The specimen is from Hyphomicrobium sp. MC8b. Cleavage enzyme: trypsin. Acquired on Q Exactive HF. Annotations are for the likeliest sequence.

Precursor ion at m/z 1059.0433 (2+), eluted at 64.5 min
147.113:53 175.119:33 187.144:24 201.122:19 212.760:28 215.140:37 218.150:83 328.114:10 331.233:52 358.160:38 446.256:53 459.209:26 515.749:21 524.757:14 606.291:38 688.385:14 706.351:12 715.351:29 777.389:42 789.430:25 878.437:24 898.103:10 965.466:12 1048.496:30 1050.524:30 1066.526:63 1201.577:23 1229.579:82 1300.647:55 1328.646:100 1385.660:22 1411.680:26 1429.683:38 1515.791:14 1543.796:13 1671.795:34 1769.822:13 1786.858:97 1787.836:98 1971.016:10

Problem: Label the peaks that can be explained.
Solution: 147.113 y(1), 218.150 y(2), 331.233 y(3), 446.256 y(4), 688.385 y(6), 789.430 y(7), 777.389 b(6), 878.437 b(7), 965.466 b(8), 1066.526 b(9), 1229.579 b(10), 1328.646 b(11), 1429.683 b(12), 715.351 b(12)^2, 1671.795 b(14), 1786.858 b(15), 201.122 y(2)-NH3, 1048.496 b(9)-H2O, 524.757 b(9)-H2O^2, 606.291 b(10)-H2O^2, 1411.680 b(12)-H2O, 706.351 b(12)-H2O^2, 1769.822 b(15)-NH3, 1201.577 a(10), 1300.647 a(11), 1050.524 p-NH3^2, 187.144 TL-CO internal, 215.140 TL internal, 358.160 LED internal, 459.209 TLED internal

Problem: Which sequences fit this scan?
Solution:
1) RLYNTETSTYVTLEDLAK, probability 0.99

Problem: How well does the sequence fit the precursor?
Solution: The computed m/z is 1059.0417; the error is therefore +1.5 ppm.